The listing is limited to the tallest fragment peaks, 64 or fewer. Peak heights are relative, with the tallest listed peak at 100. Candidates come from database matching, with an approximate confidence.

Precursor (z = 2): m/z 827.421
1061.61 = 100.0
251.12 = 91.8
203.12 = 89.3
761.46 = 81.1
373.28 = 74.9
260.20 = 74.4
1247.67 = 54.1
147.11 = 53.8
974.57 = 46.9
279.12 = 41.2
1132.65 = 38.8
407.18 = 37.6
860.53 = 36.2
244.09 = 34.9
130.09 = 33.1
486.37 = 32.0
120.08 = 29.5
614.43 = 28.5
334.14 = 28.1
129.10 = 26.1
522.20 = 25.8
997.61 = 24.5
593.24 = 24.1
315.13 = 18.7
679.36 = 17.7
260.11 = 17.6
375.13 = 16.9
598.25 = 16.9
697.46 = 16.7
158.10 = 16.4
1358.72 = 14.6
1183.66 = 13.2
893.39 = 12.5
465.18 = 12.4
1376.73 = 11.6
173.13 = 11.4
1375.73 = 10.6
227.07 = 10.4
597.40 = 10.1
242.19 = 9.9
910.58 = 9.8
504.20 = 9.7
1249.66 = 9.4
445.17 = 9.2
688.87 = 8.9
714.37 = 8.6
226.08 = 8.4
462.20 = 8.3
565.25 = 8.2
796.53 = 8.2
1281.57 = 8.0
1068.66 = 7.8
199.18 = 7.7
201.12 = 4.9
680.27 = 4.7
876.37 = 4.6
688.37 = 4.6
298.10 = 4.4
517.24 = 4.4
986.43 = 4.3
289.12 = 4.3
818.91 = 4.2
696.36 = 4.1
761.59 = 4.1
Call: FMQDASNVM[Oxidation]QLLLK (confidence 99%)
PTMs: oxidation on M9 | Formula: C72H120N18O22S2 | Theoretical neutral mass: 1652.8266 Da | Bonds covered: 12 of 13 | From protein: Ran-binding protein 6 (RANBP6, O60518) | Protein positions: 581-594 | Precursor neutral mass: 1652.827 Da | Order not shown by the fragments: F1-M2
Fragment assignments:
mz,ion
1061.61,y9
251.12,a2
761.46,y6
373.28,y3
260.20,y2
1247.67,y11
147.11,y1
974.57,y8
279.12,b2
1132.65,y10
407.18,b3
860.53,y7
244.09,int(QD)
130.09,y1-17
486.37,y4
120.08,immonium F
614.43,y5
129.10,y1-18
522.20,b4
997.61,y9-64
593.24,b5
315.13,int(QDA)
679.36,y12-18^2
260.11,int(MQ)
375.13,int(MQD)
1183.66,y11-64
893.39,b8
1376.73,y12 13C
1375.73,y12
597.40,y5-17
242.19,y2-18
910.58,y8-64
504.20,b4-18
796.53,y7-64
1281.57,b11
680.27,b6
876.37,b8-17
688.37,y12^2
818.91,precursor-17^2

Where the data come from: The sample was obtained from Homo sapiens. Digestion enzyme: trypsin. The peptide ions were fragmented by HCD.